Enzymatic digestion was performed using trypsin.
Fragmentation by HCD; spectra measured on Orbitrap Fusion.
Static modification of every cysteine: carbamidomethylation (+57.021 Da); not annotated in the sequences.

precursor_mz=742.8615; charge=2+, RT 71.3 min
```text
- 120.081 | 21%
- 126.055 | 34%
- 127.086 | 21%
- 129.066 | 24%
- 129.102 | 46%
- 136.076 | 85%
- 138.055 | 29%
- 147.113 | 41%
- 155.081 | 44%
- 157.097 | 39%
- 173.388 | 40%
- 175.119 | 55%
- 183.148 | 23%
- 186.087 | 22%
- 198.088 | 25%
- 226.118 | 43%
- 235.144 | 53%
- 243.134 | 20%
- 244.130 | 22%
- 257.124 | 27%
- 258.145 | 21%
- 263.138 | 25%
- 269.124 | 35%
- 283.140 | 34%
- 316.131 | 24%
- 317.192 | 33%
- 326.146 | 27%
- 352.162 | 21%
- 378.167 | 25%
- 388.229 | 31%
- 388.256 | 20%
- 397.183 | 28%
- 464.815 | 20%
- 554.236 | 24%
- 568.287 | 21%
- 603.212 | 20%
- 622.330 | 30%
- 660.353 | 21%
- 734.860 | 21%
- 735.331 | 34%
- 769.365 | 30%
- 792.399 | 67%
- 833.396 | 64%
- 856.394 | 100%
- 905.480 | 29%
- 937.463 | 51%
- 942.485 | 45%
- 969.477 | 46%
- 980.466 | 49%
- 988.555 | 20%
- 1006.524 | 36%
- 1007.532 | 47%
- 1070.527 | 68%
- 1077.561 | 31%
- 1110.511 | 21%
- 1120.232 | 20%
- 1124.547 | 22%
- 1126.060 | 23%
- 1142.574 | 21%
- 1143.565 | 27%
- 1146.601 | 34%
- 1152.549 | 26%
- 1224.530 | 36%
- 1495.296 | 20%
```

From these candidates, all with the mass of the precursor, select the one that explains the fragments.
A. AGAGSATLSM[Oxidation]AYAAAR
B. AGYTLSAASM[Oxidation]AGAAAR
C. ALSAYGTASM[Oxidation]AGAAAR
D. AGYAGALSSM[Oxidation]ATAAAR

A; AGAGSATLSM[Oxidation]AYAAAR. Matched fragment ions of the b and y series: 10 for A, 4 for B, 3 for C and 4 for D.

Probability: 99%
Peak labels:
ion	m/z
b2	129.066
Y immonium	136.076
y1	175.119
internal-GAG	186.087
b4	257.124
y3	317.192
b5-H2O	326.146
y4	388.229
b6-H2O	397.183
y6	622.330
y7	769.365
y8-CH4SO	792.399
y8	856.394
y9-CH4SO	905.480
y9	969.477
y10-CH4SO	1006.524
y10	1070.527
y11-CH4SO	1077.561
y11-NH3	1124.547